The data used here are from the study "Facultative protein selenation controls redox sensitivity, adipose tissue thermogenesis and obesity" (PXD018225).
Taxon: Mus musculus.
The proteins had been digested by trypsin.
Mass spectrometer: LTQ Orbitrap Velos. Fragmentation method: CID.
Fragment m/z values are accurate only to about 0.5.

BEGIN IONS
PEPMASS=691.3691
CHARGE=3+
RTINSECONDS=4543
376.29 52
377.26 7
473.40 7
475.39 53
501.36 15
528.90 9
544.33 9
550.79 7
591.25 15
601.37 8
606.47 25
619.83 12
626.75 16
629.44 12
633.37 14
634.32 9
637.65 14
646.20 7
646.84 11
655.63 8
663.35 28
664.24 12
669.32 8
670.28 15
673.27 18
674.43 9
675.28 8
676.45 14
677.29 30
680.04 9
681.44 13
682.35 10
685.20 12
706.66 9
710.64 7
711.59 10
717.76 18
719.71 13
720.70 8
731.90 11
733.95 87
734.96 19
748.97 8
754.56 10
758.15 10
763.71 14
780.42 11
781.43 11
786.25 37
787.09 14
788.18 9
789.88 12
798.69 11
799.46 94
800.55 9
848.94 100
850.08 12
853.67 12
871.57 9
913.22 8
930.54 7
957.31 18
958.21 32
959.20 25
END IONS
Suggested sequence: [TMT6plex]-TAM[Oxidation]SVM[Oxidation]ADLGDLMVK[TMT6plex] (prob. 0.90)
Formula: C82[13C]8H156N18[15N]2O28S3; Error: +4.1 ppm; Intensity explained: 43%; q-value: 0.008; Protein match: 1-acyl-sn-glycerol-3-phosphate acyltransferase beta (Agpat2, Q8K3K7); Location: 148-162; Protein's organism: Mus musculus; Observed mass: 2071.085 Da; Order not shown by the fragments: A2-V5, M6-L9
Peak identities:
| m/z | ion |
|---|---|
| 376.29 | y1 |
| 377.26 | y1 M+1 |
| 475.39 | y2 |
| 591.25 | b9^2 |
| 606.47 | y3 |
| 619.83 | b10^2 |
| 669.32 | y10^2 |
| 677.29 | b11^2 |
| 733.95 | b12^2 |
| 799.46 | b13^2 |
| 848.94 | b14^2 |
| 871.57 | y14^2 |